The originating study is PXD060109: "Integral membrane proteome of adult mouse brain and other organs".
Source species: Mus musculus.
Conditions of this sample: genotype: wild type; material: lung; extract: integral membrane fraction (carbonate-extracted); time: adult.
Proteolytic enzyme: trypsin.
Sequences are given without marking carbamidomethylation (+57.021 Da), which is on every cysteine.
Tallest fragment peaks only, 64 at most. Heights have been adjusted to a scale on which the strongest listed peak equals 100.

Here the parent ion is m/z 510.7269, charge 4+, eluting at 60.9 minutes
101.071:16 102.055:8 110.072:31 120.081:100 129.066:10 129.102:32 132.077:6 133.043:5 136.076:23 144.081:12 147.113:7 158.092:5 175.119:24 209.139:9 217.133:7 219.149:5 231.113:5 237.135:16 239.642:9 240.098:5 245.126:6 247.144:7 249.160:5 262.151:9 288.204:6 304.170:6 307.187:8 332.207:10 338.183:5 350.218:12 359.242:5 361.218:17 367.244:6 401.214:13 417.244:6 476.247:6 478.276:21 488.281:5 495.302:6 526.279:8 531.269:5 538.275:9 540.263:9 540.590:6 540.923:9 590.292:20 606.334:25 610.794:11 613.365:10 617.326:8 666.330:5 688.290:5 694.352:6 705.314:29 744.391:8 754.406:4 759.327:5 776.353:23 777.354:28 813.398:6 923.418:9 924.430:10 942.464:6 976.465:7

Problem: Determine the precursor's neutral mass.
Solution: The calculation (m/z − 1.00728) × 4 returns 2038.878 Da.

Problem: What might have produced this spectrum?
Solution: NCEQCKPFYFQHPER
Estimated confidence: almost certain

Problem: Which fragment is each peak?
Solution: y1 at 175.119; y3 at 401.214; y4 at 538.275; y5 at 666.330; y6 at 813.398; y7 at 976.465; y9++ at 610.794; y1-NH3 at 158.092; Q immonium at 101.071; E immonium at 102.055; H immonium at 110.072; F immonium at 120.081; C(cam) immonium at 133.043; Y immonium at 136.076
Probably co-isolated: HVLQQFADNDVSR [z=3] - b2 at 237.135; y2 at 262.151; b3 at 350.218; y3 at 361.218; y4 at 476.247; b4 at 478.276; y5 at 590.292; b5 at 606.334; y6 at 705.314; y7 at 776.353; y8 at 923.418